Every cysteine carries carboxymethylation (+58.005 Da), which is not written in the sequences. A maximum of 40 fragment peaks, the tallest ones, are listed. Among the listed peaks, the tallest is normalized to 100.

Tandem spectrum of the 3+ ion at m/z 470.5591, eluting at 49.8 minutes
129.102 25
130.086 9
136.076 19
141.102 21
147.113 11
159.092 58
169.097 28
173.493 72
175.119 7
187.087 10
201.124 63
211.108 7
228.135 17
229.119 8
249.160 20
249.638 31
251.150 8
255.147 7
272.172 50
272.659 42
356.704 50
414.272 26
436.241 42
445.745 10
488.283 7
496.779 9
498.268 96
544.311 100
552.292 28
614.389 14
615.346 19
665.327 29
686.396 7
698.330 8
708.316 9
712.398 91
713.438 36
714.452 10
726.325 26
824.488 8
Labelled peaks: 175.119: y1, 272.172: y2, 498.268: y4, 249.638: y4 2+, 251.150: b2, 726.325: b7, 255.147: y2-NH3, 708.316: b7-H2O, 698.330: a7, 228.135: internal VAG, 159.092: imm. W
Peptide: LHCSVAGWPEPR
Reliability: 90%
Alternative assignments: nothing close
Modifications: only the fixed ones
Calculated mass: 1408.6558 Da
Explained intensity: 28%
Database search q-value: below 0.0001

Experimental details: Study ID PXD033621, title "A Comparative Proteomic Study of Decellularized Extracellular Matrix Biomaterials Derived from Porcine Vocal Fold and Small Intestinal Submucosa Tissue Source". The sample comes from Sus scrofa. The sample: material: vocal fold; treatment: native (not decellularized). The sample was digested using trypsin. The instrument was Orbitrap Fusion.